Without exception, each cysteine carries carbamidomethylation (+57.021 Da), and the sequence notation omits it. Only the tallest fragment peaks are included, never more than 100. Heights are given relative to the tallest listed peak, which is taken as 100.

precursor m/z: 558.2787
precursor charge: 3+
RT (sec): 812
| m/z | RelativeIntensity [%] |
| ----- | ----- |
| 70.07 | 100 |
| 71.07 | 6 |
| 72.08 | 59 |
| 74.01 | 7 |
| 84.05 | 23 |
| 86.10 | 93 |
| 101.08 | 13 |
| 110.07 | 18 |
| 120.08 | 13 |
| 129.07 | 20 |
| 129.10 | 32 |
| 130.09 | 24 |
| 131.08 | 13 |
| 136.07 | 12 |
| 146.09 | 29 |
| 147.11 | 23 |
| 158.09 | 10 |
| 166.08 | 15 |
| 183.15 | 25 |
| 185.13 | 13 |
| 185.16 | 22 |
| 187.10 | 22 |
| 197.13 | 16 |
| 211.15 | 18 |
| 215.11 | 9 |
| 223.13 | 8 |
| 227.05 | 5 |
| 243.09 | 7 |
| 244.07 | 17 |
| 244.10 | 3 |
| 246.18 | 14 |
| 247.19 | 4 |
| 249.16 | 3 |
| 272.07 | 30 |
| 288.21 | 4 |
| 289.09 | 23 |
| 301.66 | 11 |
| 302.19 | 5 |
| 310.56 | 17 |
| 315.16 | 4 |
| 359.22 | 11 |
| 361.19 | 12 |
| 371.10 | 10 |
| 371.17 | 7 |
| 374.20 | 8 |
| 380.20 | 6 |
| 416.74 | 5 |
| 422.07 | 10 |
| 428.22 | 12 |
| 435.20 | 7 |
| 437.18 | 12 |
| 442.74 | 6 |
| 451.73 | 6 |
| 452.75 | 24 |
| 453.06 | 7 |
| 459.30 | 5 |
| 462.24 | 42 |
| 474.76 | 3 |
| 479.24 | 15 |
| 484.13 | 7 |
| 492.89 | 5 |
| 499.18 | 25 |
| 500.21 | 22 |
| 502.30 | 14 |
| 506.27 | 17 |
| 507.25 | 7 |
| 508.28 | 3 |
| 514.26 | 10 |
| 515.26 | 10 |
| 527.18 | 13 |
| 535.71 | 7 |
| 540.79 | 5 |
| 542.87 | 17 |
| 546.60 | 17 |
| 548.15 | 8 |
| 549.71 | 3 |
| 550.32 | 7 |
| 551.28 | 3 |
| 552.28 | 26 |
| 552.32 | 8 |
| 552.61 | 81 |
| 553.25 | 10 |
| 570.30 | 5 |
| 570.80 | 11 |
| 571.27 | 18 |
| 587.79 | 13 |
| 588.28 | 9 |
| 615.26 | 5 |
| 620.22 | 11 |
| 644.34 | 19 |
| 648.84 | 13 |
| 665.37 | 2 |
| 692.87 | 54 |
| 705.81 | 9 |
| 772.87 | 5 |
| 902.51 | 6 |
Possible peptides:
- QCPLYVGHETLEVK [90%]
Elemental formula: C74H117N19O23S | Calculated mass: 1671.8290 Da | Matched intensity: 35% | Protein match: Uncharacterized protein (BOLC9T55136H, A0A3P6DF70) | Precursor neutral mass: 1671.814 Da | Residues the ladder does not order: Q1-C2, L4-Y5, V6-E12, V13-K14
Fragment annotation: 70.07: P immonium | 72.08: V immonium | 86.10: L/I immonium | 110.07: H immonium | 129.10: y1-H2O | 130.09: y1-NH3 | 136.07: Y immonium | 246.18: y2 | 272.07: b2-NH3 | 289.09: b2 | 371.17: internal-CPL | 374.20: internal-PLY | 506.27: y9++ | 644.34: y11++ | 692.87: y12++ | 705.81: b12-NH3++

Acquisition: Source organism: Brassica oleracea var. italica. Protein extraction, Bradford quantification, in-gel/trypsin digestion; peptides separated on Agilent AdvanceBio Peptide Mapping column (water/acetonitrile/formic acid gradient) with Agilent 1290 HPLC coupled to 6550 iFunnel Q-TOF, ESI MS/MS. The sample: material: seedlings. Proteins were subjected to digestion with trypsin. Run on 6550 iFunnel Q-TOF LC/MS, fragmented with HCD.